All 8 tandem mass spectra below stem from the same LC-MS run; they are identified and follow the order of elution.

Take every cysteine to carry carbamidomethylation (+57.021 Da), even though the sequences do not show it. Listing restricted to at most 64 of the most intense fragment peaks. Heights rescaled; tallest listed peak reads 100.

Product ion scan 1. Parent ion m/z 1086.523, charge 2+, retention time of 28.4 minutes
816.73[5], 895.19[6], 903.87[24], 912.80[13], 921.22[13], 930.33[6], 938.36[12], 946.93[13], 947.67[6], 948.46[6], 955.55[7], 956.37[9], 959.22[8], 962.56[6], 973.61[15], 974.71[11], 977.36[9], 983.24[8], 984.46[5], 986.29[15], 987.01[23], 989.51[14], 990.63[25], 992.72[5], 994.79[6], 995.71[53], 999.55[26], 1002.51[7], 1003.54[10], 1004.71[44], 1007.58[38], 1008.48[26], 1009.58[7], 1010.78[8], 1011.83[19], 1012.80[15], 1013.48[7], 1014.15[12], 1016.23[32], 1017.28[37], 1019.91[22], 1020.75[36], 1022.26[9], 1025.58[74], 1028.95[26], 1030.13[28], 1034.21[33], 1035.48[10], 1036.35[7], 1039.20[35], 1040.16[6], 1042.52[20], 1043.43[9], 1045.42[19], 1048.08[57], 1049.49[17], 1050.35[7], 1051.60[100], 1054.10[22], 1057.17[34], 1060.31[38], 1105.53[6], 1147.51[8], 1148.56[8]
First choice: DEYRRGGRDEYRRNSRS
ID confidence: good, 90%
Monoisotopic mass: 2171.0329 Da; Intensity explained: 3%; Cleavages seen: 3 of 16; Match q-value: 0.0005
Peak assignments:
* 990.63 = b8
* 938.36 = y7
* 1105.53 = b9

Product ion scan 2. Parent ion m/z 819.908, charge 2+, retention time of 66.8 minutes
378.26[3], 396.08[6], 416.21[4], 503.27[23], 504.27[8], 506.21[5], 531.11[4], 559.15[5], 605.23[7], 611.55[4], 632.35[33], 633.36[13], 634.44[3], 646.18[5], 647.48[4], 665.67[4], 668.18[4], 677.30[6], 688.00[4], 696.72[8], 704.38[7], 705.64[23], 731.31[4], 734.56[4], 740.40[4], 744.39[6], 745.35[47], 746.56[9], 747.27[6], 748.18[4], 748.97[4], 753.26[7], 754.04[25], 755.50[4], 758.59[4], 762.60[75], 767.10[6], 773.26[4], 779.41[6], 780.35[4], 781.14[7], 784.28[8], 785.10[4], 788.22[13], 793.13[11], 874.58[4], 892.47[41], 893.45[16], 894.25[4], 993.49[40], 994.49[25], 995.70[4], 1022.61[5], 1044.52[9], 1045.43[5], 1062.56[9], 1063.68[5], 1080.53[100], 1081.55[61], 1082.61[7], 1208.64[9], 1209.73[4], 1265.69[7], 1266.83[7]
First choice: DNGSGKSTFLESVAAR
ID confidence: firm, 99%
Monoisotopic mass: 1637.8009 Da; Intensity explained: 68%; Cleavages seen: 11 of 15; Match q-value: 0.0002
Peak assignments:
* 1080.53 = y10
* 762.60 = y15^2+
* 1081.55 = y10 isotope
* 745.35 = y7
* 892.47 = y8
* 993.49 = y9
* 632.35 = y6
* 994.49 = y9 isotope
* 503.27 = y5
* 705.64 = y14^2+
* 893.45 = y8 isotope
* 1062.56 = y10-H2O
* 1208.64 = y11
* 504.27 = y5 isotope
* 1265.69 = y12
* 1266.83 = y12 isotope
* 747.27 = b8
* 646.18 = b7
* 1063.68 = y10-H2O isotope
* 559.15 = b6
* 1209.73 = y11 isotope
* 416.21 = y4

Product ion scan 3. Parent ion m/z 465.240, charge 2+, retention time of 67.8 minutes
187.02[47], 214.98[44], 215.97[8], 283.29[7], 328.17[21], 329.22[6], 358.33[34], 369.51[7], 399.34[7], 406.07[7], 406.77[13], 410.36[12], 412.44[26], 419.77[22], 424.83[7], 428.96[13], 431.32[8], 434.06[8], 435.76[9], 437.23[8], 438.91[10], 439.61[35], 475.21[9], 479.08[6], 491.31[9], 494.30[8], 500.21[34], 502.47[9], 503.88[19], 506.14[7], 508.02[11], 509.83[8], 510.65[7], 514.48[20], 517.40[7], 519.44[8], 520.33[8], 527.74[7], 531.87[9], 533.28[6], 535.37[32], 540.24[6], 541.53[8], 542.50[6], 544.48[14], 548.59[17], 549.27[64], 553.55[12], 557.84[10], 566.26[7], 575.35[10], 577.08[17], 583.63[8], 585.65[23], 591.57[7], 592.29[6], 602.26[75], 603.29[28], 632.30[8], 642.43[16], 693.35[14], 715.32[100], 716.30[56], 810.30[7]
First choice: DVLYRYT
ID confidence: firm, 99%
Monoisotopic mass: 928.4654 Da; Intensity explained: 38%; Cleavages seen: 4 of 6; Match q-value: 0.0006
Peak assignments:
* 715.32 = y5
* 602.26 = y4
* 716.30 = y5 isotope
* 187.02 = a2
* 214.98 = b2
* 358.33 = y5^2+
* 603.29 = y4 isotope
* 328.17 = b3
* 491.31 = b4
* 810.30 = b6

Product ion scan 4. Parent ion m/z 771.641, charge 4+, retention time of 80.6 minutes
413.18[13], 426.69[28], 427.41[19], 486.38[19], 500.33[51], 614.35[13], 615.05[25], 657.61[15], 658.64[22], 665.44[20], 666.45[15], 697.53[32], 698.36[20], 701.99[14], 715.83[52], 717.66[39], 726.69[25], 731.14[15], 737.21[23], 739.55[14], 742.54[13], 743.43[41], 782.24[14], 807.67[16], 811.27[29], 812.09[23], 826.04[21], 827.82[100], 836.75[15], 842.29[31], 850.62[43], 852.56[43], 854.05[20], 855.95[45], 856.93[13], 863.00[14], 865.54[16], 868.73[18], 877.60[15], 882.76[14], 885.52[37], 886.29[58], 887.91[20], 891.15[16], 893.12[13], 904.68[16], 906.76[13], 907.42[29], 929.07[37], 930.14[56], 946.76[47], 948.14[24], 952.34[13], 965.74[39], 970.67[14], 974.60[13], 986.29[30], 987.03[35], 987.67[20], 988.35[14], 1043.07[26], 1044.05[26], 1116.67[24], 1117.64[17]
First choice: DLSSRGVHFLDSPELANQCGLSRKHIF
ID confidence: good, 90%
Monoisotopic mass: 3082.5407 Da; Intensity explained: 27%; Cleavages seen: 7 of 26; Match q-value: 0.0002
Peak assignments:
* 827.82 = b15^2+
* 715.83 = y12^2+
* 500.33 = b9^2+
* 852.56 = b8
* 929.07 = y16^2+
* 885.52 = y15^2+
* 986.29 = y17^2+
* 426.69 = b8^2+
* 1043.07 = y18^2+
* 1116.67 = y19^2+
* 863.00 = b16^2+

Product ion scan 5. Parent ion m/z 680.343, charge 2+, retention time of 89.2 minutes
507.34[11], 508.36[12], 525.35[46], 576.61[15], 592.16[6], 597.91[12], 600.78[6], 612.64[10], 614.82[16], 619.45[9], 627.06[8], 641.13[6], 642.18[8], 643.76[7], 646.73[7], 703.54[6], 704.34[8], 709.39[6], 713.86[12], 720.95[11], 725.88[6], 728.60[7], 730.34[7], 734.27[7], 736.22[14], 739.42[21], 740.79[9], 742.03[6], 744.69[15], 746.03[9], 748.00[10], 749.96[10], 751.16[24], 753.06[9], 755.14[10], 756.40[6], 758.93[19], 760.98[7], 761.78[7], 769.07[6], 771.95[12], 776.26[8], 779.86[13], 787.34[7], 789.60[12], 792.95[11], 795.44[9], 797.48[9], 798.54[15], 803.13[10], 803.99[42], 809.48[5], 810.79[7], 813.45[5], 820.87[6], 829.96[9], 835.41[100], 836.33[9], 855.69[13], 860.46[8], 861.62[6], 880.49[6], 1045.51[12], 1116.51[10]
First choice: DKAPLPEESNFI
ID confidence: firm, 99%
Monoisotopic mass: 1358.6718 Da; Intensity explained: 28%; Cleavages seen: 4 of 11; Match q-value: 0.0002
Peak assignments:
* 835.41 = y7
* 525.35 = b5
* 1045.51 = y9
* 508.36 = b5-NH3
* 507.34 = b5-H2O
* 1116.51 = y10
* 836.33 = y7 isotope
* 734.27 = b7-NH3
* 880.49 = b8
* 592.16 = y5-NH3

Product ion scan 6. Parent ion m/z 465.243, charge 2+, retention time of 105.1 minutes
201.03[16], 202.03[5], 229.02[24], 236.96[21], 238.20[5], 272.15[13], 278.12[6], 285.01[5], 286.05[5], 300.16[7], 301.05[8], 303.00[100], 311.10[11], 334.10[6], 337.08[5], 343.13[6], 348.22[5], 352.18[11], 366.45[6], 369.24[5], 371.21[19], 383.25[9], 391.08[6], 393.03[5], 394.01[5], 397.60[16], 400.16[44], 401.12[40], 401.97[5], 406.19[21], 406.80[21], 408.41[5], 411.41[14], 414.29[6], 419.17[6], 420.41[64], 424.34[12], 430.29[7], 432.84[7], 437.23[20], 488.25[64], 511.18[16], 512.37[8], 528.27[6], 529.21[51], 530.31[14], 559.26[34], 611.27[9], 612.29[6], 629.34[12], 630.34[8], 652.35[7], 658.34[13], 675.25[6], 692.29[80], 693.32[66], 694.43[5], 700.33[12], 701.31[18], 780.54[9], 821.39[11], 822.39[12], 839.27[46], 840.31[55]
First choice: DGVVAPIQM
ID confidence: good, 90%
Monoisotopic mass: 928.4688 Da; Intensity explained: 15%; Cleavages seen: 6 of 8; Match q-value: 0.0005
Peak assignments:
* 488.25 = y4
* 559.26 = y5
* 371.21 = b4
* 272.15 = b3
* 658.34 = y6
* 780.54 = b8
* 652.35 = b7
* 391.08 = y3
* 278.12 = y2

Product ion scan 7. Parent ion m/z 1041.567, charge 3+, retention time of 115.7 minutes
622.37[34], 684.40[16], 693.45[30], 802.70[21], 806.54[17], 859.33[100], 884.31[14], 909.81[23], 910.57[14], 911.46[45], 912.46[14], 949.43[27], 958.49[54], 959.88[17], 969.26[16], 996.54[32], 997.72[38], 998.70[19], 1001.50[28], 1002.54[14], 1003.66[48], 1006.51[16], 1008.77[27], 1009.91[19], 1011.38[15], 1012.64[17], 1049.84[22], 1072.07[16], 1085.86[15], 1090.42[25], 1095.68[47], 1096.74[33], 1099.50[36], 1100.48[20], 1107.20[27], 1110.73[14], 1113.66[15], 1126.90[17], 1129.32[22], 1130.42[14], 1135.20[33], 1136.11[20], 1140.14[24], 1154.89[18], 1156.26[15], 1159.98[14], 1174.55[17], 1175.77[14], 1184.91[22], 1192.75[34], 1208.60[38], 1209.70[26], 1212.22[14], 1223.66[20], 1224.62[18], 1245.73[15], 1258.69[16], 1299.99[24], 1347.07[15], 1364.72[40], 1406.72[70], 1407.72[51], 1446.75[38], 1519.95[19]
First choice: DSRLPDGGIIAKPVALLPTPSVANSQEYTL
ID confidence: good, 90%
Monoisotopic mass: 3121.6659 Da; Intensity explained: 46%; Cleavages seen: 12 of 29; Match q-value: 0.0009
Peak assignments:
* 859.33 = b17^2+
* 1406.72 = y13
* 958.49 = b19^2+
* 1407.72 = y13 isotope
* 1003.66 = y29^3+
* 1095.68 = b11
* 911.46 = b9
* 1364.72 = b27^2+
* 1208.60 = y11
* 1099.50 = b22^2+
* 1135.20 = b23^2+
* 1096.74 = b11 isotope
* 1209.70 = y11 isotope
* 1299.99 = b26^2+
* 802.70 = b16^2+
* 1223.66 = b12
* 1519.95 = y14
* 1224.62 = b12 isotope
* 684.40 = b6
* 912.46 = b9 isotope

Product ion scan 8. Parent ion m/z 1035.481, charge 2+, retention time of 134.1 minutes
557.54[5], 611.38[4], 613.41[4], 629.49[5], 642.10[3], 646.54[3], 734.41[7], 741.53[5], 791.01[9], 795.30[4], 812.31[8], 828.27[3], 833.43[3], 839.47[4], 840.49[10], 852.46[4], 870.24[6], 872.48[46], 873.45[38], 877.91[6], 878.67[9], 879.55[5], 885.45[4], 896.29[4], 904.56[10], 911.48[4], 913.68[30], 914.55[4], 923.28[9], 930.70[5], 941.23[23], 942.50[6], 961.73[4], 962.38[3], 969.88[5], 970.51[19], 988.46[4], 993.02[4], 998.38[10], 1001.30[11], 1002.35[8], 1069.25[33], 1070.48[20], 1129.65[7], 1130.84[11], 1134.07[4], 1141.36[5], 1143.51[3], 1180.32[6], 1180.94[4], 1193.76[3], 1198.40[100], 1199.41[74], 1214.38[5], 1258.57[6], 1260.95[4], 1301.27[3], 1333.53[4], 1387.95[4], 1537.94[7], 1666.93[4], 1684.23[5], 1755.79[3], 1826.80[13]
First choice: DEDPPEEEGAEPQLFAALI
ID confidence: good, 90%
Monoisotopic mass: 2068.9477 Da; Intensity explained: 50%; Cleavages seen: 5 of 18; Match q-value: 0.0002
Peak assignments:
* 1198.40 = b11
* 1199.41 = b11 isotope
* 872.48 = y8
* 1069.25 = b10
* 941.23 = b8
* 1001.30 = y9
* 998.38 = b9
* 923.28 = b8-H2O
* 812.31 = b7
* 1002.35 = y9 isotope
* 1129.65 = y11
* 1180.32 = b11-H2O
* 1258.57 = y12
* 629.49 = y6-H2O

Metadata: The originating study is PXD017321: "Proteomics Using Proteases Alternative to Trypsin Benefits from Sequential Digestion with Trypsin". The biological source of the sample is Schizosaccharomyces pombe OY26. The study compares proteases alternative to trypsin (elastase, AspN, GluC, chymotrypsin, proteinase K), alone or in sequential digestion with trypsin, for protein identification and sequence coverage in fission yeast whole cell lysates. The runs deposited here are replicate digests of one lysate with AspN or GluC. The sample: strain: oy26; material: whole cell lysate; extract: in-gel digest with AspN. Proteins were proteolysed with Asp-N. Mass spectrometer: LTQ Orbitrap Elite. Fragmentation method: CID. Fragment m/z values are accurate only to about 0.5.